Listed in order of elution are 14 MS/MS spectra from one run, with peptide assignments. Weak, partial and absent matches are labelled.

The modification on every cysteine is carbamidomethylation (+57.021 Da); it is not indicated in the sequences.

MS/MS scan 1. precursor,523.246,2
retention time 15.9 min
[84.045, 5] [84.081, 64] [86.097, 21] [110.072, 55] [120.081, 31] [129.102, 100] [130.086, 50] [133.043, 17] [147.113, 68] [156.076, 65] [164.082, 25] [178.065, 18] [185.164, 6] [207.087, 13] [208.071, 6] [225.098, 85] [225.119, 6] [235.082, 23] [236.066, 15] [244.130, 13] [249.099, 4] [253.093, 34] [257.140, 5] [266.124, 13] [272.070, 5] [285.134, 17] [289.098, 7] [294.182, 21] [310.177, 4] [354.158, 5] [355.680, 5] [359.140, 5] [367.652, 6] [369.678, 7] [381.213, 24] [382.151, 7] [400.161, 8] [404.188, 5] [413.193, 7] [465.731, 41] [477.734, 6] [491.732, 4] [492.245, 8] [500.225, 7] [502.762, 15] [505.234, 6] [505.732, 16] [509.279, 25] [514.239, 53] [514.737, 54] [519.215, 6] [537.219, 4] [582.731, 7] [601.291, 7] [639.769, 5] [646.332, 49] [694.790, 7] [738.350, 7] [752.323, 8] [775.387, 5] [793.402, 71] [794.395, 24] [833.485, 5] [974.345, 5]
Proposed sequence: N[Deamidated]HFHQSFK [near certain]
Stretches of unproven order: none
Fragment matches: Imm-Q-NH3 84.045, Imm-K-NH3 84.081, Imm-H 110.072, Imm-F 120.081, y1-H2O 129.102, y1-NH3 130.086, y1 147.113, a2 225.098, b2-H2O 235.082, b2-NH3 236.066, b2 253.093, internal HF-CO 257.140, internal HQ 266.124, internal HF 285.134, y2 294.182, b6-H2O++ 367.652, y3 381.213, b3-H2O 382.151, b3 400.161, internal FHQ 413.193, y7++ 465.731, y4-NH3 492.245, internal FHQS 500.225, y4 509.279, prec-H2O++ 514.239, prec-NH3++ 514.737, b4-H2O 519.215, b4 537.219, y5 646.332, b6 752.323, y6-H2O 775.387, y6 793.402

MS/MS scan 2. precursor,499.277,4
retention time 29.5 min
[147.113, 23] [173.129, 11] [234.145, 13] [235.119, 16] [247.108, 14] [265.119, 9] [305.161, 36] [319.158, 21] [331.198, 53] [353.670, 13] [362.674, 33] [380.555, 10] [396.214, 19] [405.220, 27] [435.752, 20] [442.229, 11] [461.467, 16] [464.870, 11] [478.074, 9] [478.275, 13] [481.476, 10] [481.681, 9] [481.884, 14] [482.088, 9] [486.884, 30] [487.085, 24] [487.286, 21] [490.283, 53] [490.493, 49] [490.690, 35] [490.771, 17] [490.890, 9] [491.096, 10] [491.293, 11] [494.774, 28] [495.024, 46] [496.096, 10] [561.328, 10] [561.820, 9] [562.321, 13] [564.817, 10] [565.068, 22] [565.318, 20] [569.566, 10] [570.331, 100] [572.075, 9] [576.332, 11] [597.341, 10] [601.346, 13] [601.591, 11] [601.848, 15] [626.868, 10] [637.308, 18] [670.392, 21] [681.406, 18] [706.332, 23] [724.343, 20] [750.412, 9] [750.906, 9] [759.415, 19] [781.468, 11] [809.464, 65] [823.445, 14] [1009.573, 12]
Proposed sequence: EYKPHSIPLRQSVQPSK [very likely]
Stretches of unproven order: E1-H5, P8-Q14
Fragment matches: y1 147.113, y2 234.145, a2 265.119, b5-H2O++ 319.158, y3 331.198, b6-H2O++ 362.674, y10+++ 380.555, y4-NH3 442.229, prec-H2O++++ 494.774, prec-NH3++++ 495.024, y10-H2O++ 561.328, y10-NH3++ 561.820, y10-NH3++ isotope 562.321, y10++ 570.331, y11++ 626.868, b5-H2O 637.308, y12++ 670.392, internal PLRQSV 681.406, b6-H2O 724.343, b13-H2O++ 759.415, b14-H2O++ 823.445

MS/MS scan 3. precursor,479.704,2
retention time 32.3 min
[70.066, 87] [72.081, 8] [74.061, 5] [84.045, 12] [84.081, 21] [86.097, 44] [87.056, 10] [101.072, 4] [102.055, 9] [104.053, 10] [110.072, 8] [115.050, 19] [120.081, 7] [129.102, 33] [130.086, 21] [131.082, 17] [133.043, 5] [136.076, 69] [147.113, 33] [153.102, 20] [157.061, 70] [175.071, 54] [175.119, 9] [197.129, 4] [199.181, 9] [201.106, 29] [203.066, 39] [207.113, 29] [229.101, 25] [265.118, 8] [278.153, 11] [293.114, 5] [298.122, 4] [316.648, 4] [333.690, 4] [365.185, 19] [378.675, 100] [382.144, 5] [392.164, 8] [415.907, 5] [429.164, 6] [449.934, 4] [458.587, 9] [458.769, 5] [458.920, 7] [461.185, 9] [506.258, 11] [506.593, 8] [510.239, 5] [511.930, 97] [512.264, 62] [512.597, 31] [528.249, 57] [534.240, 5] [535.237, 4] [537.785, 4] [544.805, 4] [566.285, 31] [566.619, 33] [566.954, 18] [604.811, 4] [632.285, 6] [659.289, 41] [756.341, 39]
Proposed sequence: SDPMYSMK [near certain]
Stretches of unproven order: S1-D2
Fragment matches: Imm-P 70.066, Imm-K-NH3 84.081, Imm-M 104.053, y1-H2O 129.102, y1-NH3 130.086, Imm-Y 136.076, y1 147.113, a2 175.071, internal PM-CO 201.106, b2 203.066, internal PM 229.101, y2 278.153, y3 365.185, y6++ 378.675, internal MYS 382.144, internal PMY 392.164, y4-H2O 510.239, y4 528.249, y5 659.289, y6 756.341

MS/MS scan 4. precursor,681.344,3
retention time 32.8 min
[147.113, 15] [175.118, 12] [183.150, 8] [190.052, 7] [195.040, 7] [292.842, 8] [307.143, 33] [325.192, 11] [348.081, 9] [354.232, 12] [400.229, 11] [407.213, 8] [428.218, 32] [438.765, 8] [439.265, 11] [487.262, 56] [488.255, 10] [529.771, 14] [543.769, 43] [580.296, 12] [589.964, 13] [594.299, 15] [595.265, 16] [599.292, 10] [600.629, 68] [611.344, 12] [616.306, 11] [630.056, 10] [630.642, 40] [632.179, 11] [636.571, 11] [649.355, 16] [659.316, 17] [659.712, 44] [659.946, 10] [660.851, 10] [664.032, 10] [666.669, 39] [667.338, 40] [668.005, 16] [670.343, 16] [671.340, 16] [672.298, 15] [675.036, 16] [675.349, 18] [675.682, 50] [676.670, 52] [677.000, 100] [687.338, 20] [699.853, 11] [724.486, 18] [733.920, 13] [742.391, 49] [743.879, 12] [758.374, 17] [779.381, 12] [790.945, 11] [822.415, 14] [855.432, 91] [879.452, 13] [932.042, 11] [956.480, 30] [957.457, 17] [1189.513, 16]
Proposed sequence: LERRSWEETPAAESPAGR [very likely]
Stretches of unproven order: L1-E2, R3-E8, P15-G17
Fragment matches: y1 175.118, y4 400.229, y9++ 428.218, y5 487.262, b8++ 543.769, b9++ 594.299, y16+++ 600.629, y6 616.306, prec-H2O+++ 675.349, y7 687.338, y8 758.374, y9 855.432, y10 956.480

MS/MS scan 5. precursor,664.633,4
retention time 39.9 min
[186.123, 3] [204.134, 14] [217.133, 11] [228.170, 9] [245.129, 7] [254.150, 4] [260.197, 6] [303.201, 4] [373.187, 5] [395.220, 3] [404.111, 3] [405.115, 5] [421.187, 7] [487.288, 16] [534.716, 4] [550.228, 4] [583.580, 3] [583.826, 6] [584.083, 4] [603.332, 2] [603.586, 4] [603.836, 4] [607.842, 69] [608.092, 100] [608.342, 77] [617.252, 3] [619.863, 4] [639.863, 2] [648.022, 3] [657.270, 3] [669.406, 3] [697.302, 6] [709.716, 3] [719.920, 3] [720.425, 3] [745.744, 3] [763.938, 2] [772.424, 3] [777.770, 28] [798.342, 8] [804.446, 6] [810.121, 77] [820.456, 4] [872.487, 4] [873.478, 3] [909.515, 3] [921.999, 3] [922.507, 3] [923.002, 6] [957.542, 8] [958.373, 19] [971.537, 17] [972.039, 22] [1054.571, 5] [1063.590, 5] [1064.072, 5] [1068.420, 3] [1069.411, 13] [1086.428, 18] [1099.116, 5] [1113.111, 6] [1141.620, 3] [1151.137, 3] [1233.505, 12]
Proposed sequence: VKPPVRNPQNSTVLARGPASVPSVGK [very likely]
Stretches of unproven order: P4-Q9, N10-S11, L14-V21, P22-S23, G25-K26
Fragment matches: y2-H2O 186.123, y2 204.134, b2 228.170, y3 303.201, y5 487.288, y23++++ 583.580, y23++++ isotope 583.826, y24++++ 607.842, y24++++ isotope 608.092, y24++++ 2nd isotope 608.342, y13++ 619.863, y25++++ 639.863, y14++ 669.406, y15++ 719.920, y15++ isotope 720.425, y23+++ 777.770, y24+++ 810.121, y17++ 820.456

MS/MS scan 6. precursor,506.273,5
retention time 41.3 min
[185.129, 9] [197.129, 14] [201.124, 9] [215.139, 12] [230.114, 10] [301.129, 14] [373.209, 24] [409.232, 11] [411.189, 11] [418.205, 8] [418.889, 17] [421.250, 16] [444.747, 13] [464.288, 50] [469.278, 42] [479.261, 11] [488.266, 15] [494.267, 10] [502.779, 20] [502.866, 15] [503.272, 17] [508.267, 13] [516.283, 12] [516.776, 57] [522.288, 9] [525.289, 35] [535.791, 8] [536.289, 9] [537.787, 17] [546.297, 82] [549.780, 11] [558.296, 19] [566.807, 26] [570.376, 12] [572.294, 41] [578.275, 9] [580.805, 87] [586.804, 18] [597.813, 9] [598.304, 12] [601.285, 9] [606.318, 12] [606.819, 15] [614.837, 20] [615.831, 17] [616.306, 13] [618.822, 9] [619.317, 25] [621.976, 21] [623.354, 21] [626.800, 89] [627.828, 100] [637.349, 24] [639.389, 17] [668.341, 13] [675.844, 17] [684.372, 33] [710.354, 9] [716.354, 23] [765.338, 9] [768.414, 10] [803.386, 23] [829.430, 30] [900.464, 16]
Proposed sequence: [Carbamyl]-RHRGPGLASGQLYSYPARRWR [very likely]
Stretches of unproven order: R1-L7, P16-R21
Fragment matches: internal LA 185.129, b7++ 409.232, y9+++ 418.889, y6++ 421.250, b8++ 444.747, b9-H2O++ 479.261, b9++ 488.266, y7-NH3++ 494.267, y7++ 502.779, prec-NH3^5 502.866, b10-NH3++ 508.267, b10++ 516.776, y8-NH3++ 537.787, y8++ 546.297, b11-NH3++ 572.294, b11++ 580.805, y9-H2O++ 618.822, y9-NH3++ 619.317, y9++ 627.828, b12++ 637.349, y10++ 684.372

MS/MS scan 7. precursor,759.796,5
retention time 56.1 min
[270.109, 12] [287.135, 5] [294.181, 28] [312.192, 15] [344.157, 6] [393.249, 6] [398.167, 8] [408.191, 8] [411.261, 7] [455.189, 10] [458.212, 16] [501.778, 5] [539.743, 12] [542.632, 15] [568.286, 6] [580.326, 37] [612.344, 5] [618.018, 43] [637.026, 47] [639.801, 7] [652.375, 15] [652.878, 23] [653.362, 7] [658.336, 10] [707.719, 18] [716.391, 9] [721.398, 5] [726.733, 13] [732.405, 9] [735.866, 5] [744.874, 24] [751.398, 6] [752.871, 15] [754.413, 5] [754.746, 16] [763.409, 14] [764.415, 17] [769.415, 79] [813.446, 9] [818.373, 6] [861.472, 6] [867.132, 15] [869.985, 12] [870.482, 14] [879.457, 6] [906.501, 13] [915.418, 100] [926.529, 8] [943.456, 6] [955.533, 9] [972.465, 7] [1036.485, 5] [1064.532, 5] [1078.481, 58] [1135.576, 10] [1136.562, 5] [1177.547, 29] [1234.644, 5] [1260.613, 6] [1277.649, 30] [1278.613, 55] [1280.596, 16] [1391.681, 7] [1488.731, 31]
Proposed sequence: RRRGETRQWQTAVIIGPDGQPLTVYPCHICTK with an M+1 precursor [very likely]; RRRGETRQWQTAVIIGPDGQ[Deamidated]PLTVYPCHICTK [long shot]
Stretches of unproven order: R1-V13, P17-D18, H28-I29, C30-K32
Fragment matches for the leading candidate: internal GPD 270.109, internal PLT-H2O 294.181, internal PLT 312.192, internal PDGQ 398.167, y3 408.191, internal PLTV 411.261, y7++ 458.212, y8++ 539.743, b13+++ 542.632, b14+++ 580.326, b15+++ 618.018, b16+++ 637.026, y10++ 639.801, y5 658.336, b18+++ 707.719, b19+++ 726.733, y12-H2O++ 735.866, y12++ 744.874, b20+++ 769.415, b13++ 813.446, y6 818.373, b14-NH3++ 861.472, b14++ 869.985, b14++ isotope 870.482, y7 915.418, b15++ 926.529, y16++ 943.456, y8 1078.481, y9 1177.547, y10 1278.613, y11 1391.681, y12 1488.731

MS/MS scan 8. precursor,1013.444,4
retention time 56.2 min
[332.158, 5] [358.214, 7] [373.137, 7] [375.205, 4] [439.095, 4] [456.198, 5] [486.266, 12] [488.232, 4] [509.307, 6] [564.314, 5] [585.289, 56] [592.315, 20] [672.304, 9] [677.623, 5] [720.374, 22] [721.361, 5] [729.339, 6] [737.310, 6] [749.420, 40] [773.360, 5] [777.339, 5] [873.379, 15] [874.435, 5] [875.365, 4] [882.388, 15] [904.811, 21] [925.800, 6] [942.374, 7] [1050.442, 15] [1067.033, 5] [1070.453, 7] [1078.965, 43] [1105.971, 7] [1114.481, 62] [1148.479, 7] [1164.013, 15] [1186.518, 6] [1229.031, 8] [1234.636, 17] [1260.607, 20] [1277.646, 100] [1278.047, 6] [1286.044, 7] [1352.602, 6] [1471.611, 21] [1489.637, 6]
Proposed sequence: FSPFLQTAEDN[Deamidated]TQDEVAGAPADHHGPSDEEQGSPPEDK [toss-up]; FSPFLQTAEDNTQDEVAGAPADHHGPSDEEQGSPPEDK with an M+1 precursor [long shot]; FSPFLQTAEDNTQ[Deamidated]DEVAGAPADHHGPSDEEQGSPPEDK [long shot]; FSPFLQ[Deamidated]TAEDNTQDEVAGAPADHHGPSDEEQGSPPEDK [long shot]
Fragment matches for the leading candidate: b3 332.158, internal PFL 358.214, internal QDE 373.137, y4 488.232, a5 564.314, y5 585.289, b5 592.315, b6 720.374, y7 729.339, y16++ 873.379, b8-H2O 874.435, y20++ 1050.442, y21-NH3++ 1070.453, y21++ 1078.965, y22-NH3++ 1105.971, y22++ 1114.481, y23++ 1164.013, y25++ 1286.044, b12 1352.602, y14 1471.611

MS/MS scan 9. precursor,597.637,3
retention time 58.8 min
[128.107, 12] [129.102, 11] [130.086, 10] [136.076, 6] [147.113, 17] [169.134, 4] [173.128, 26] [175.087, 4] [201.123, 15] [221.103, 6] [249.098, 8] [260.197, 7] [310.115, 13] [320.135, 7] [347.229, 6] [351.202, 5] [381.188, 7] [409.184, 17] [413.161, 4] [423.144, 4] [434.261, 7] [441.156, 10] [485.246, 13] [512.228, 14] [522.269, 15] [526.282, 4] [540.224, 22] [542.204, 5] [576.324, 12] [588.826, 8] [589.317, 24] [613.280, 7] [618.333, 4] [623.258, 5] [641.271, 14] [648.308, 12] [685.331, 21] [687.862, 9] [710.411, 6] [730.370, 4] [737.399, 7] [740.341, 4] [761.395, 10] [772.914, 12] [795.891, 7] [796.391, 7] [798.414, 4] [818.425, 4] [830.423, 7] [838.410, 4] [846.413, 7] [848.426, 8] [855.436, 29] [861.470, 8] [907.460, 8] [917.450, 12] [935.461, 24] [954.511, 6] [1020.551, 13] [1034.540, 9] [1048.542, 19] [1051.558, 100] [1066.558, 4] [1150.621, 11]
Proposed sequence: VTMN[Deamidated]GHVPVGLYGNGFK [near certain]
Stretches of unproven order: N4-H6, G13-N14, G15-F16
Fragment matches: y1-H2O 129.102, y1-NH3 130.086, Imm-Y 136.076, y1 147.113, a2 173.128, b2 201.123, internal N[Deamidated]GH 310.115, y3 351.202, internal N[Deamidated]GHV 409.184, internal MN[Deamidated]GH 441.156, y5 522.269, y10++ 526.282, a6 613.280, b6-H2O 623.258, b6 641.271, y6 685.331, y14++ 730.370, b7 740.341, y15++ 795.891, y15++ isotope 796.391, y7 798.414, y8-NH3 838.410, y16++ 846.413, y8 855.436, y9 954.511, y10-NH3 1034.540, y10 1051.558, y11 1150.621

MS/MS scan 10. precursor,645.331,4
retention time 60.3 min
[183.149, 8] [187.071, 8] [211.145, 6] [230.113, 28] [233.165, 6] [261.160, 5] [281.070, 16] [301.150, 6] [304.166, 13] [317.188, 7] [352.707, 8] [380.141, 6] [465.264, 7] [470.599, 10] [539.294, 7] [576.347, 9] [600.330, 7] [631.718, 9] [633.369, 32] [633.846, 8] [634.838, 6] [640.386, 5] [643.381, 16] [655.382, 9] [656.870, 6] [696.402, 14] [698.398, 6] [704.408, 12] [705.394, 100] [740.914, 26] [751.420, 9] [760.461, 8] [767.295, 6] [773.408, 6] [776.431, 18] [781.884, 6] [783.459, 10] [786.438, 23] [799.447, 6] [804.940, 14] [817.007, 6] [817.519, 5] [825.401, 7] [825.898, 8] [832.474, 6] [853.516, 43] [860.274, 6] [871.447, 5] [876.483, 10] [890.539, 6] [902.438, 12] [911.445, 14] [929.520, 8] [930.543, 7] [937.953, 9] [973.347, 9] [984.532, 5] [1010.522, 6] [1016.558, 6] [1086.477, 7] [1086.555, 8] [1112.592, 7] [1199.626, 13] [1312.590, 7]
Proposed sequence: [Carbamyl]-SNCSHCALLLLHLSPGAAGSSRVK [very likely]
Stretches of unproven order: S1-A7, H12-L13, S20-K24
Fragment matches: y6++ 317.188, y7++ 352.707, y10++ 465.264, y5 576.347, y6 633.369, y13++ 633.846, y7 704.408, b13++ 781.884, b14++ 825.401, b14++ isotope 825.898, y9 832.474, b7 860.274, b16++ 902.438, y10 929.520, b17++ 937.953, y11 1016.558

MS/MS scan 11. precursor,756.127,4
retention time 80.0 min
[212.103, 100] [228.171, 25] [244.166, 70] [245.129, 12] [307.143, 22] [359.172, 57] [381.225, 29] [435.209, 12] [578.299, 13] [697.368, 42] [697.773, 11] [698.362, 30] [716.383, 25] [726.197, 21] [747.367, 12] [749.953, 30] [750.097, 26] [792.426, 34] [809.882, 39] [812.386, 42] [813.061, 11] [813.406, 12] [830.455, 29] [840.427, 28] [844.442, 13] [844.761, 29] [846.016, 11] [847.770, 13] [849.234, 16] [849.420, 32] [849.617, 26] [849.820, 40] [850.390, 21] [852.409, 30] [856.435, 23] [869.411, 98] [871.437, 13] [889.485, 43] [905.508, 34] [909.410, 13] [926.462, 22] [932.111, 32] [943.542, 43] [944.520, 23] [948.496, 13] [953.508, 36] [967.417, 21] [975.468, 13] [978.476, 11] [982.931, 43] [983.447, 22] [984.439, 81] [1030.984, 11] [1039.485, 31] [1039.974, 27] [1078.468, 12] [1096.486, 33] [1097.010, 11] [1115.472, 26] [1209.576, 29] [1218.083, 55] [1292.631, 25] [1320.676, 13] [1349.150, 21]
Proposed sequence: VKPNFPFLLFMRASEQMDGDNTTHPK with an M+1 precursor [very likely]
Stretches of unproven order: V1-K2, P3-F5, P6-F7, M11-E15, P25-K26
Fragment matches: internal PN 212.103, b2 228.171, y2 244.166, internal FP 245.129, internal PNF 359.172, y3 381.225, y8++ 435.209, y6 697.368, y7 812.386, b21+++ 813.406, b7 830.455, y8 869.411, b15++ 889.485, y16++ 909.410, b24+++ 926.462, b8 943.542, b16++ 953.508, y9-NH3 967.417, y17++ 982.931, y9 984.439, y18++ 1039.485, y10 1115.472, y21-NH3++ 1209.576, y21++ 1218.083

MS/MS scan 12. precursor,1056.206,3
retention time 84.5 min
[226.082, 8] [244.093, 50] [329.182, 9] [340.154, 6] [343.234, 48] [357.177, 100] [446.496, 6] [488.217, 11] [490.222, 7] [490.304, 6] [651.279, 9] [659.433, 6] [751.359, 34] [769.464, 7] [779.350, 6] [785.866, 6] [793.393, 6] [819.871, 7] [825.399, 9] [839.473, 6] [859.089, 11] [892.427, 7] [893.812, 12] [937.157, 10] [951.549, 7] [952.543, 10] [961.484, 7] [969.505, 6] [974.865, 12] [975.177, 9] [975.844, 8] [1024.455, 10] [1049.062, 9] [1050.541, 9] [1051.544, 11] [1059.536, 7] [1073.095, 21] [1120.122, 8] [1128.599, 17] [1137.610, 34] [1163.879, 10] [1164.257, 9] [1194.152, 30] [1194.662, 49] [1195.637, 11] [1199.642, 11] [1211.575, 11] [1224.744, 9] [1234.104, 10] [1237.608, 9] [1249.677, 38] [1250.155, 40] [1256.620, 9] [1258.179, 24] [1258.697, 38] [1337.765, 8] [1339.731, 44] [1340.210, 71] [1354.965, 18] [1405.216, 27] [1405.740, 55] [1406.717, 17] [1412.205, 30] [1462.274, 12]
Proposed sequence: NELMYQLEQDHDLQAILQERELLPVK with an M+1 precursor [very likely]
Stretches of unproven order: N1-E2, Q9-D10, H11-I16, L17-L23, P24-K26
Fragment matches: b2-H2O 226.082, b2 244.093, a3 329.182, b3-NH3 340.154, y3 343.234, b3 357.177, b4 488.217, b5 651.279, b6 779.350, b7 892.427, y23+++ 937.157, y16++ 951.549, y18++ 1073.095, y19-H2O++ 1128.599, y19++ 1137.610, y20++ 1194.152, y20++ isotope 1194.662, y10 1224.744, y21-NH3++ 1249.677, y21++ 1258.179, y22++ 1339.731, y23++ 1405.216, b23++ 1412.205

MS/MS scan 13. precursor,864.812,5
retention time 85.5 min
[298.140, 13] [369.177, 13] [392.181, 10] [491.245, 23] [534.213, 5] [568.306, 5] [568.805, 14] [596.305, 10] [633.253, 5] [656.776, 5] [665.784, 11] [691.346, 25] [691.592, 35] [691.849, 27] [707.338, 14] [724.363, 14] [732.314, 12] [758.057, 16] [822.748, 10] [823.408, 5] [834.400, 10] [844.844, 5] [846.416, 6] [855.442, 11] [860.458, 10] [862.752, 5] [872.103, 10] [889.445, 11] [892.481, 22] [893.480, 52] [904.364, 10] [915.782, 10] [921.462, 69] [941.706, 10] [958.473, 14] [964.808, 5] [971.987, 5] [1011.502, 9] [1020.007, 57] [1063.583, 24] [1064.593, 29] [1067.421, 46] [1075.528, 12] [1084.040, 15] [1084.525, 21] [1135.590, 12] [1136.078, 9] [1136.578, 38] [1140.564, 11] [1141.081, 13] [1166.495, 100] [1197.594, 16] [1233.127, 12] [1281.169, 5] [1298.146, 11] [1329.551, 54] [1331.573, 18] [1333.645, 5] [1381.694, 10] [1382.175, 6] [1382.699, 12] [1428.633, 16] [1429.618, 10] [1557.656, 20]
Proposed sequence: NSMYHVGDYVYVEPAEANLQPHIVCIERLWEDSAGEK with an M+1 precursor [very likely]
Stretches of unproven order: N1-H5, G7-D8, P14-E16, P21-I23, V24-D32, S33-K37
Fragment matches: internal EPA 298.140, internal PAEA 369.177, internal YVE 392.181, y5 491.245, b9++ 534.213, internal PAEANL 596.305, b5 633.253, b11-NH3++ 656.776, b6 732.314, y14++ 846.416, b8 904.364, y24+++ 921.462, y17-NH3++ 1011.502, y17++ 1020.007, b9 1067.421, y18-NH3++ 1075.528, y18++ 1084.040, y19++ 1140.564, b10 1166.495, y20++ 1197.594, y21++ 1233.127, b11 1329.551, y24++ 1381.694, b12 1428.633, b13 1557.656

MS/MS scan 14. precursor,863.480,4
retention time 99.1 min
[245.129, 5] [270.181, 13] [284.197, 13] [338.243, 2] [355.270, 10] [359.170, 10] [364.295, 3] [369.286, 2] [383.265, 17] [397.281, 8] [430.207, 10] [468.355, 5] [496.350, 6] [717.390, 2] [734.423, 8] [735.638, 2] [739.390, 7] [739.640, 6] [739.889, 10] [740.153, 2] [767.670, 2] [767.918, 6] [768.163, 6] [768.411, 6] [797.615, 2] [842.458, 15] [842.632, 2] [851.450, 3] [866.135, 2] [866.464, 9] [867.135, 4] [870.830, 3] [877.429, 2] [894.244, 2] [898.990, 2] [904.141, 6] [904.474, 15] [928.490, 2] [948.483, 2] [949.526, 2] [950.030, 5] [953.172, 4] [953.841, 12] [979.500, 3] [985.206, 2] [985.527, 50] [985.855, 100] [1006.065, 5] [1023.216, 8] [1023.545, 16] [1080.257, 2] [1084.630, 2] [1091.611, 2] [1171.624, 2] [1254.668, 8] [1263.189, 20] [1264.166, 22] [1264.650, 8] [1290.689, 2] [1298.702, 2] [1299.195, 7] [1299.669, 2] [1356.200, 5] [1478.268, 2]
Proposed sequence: VLGILPFNAPSCGLITLTDAQRLCNALLRPR with an M+1 precursor [likely]; VLGILPFN[Deamidated]APSCGLITLTDAQRLCNALLRPR [long shot]
Fragment matches for the leading candidate: b3 270.181, internal LGI 284.197, a4 355.270, internal PFN 359.170, b4 383.265, internal LGIL 397.281, internal PFNA 430.207, a5 468.355, b5 496.350, y12++ 734.423, y14++ 842.458, y23+++ 866.135, y23+++ isotope 866.464, y15++ 898.990, y24+++ 904.141, y24+++ isotope 904.474, y16++ 949.526, y16++ isotope 950.030, y25+++ 953.172, y26+++ 985.527, y26+++ isotope 985.855, y17++ 1006.065, y27+++ 1023.216, y27+++ isotope 1023.545, y22-NH3++ 1254.668, y22++ 1263.189, y23++ 1298.702, y23++ isotope 1299.195

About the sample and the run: Sample origin: Homo sapiens. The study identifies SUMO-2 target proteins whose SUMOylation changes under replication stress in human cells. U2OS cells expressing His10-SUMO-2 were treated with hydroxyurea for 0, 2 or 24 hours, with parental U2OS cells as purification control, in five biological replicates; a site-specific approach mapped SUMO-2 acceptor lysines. Sample conditions: strain: U2OS; treatment: hydroxyurea; time: 24 h; extract: His10-SUMO-2 conjugate purification (denaturing). The peptides come from proteins digested with trypsin. Fragmentation used: HCD.